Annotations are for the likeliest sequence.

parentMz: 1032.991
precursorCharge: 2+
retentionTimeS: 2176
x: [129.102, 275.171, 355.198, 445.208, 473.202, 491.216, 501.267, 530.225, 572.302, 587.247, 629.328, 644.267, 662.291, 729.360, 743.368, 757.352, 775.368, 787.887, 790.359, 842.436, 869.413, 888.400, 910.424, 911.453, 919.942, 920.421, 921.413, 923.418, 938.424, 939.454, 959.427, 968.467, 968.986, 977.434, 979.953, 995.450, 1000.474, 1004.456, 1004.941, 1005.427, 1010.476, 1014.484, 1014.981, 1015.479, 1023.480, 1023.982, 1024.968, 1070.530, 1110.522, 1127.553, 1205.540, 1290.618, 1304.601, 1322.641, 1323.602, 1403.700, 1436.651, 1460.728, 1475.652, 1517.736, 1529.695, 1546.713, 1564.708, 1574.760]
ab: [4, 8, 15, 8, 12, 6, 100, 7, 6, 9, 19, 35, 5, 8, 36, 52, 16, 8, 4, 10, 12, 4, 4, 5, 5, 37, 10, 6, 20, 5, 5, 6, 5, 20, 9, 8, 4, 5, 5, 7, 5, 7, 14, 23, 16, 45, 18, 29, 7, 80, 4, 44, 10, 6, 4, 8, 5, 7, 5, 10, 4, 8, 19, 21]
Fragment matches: 275.171 y2 +KQ; 501.267 y4 +PE; 572.302 y5 +A; 629.328 y6 +G; 743.368 y7 +N; 842.436 y8 +V; 1070.530 y10 +PM; 1127.553 y11 +G; 1290.618 y12 +Y; 1403.700 y13 +L; 1460.728 y14 +G; 1517.736 y15 +G; 1574.760 y16 +G; 787.887 y16++; 869.413 y17++ +Y; 919.942 y18++ +T; 968.467 y19++ +P; 491.216 b4; 775.368 b8; 938.424 b9 +Y; 995.450 b10 +G; 1436.651 b14; 1564.708 b16 +GA; 1110.522 y11-NH3; 473.202 b4-H2O; 530.225 b5-H2O; 587.247 b6-H2O; 644.267 b7-H2O; 757.352 b8-H2O; 920.421 b9-H2O; 977.434 b10-H2O; 1205.540 b12-H2O; 1304.601 b13-H2O; 1475.652 b15-H2O; 1546.713 b16-H2O; 1023.982 precursor-H2O++; 355.198 internal PEK
Likeliest peptide: EPTYGGGLYGPMVNGAPEKQ
Match confidence: 99%
Not ruled out: n/a
Mods: none; Explained intensity: 79%; Bond coverage: 16 of 19; Residues whose order the peaks leave open: P11-M12, P17-E18, K19-Q20

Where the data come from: Sample details: run type: standard. Fragmentation was carried out by HCD. Sample: chemically synthesised peptides.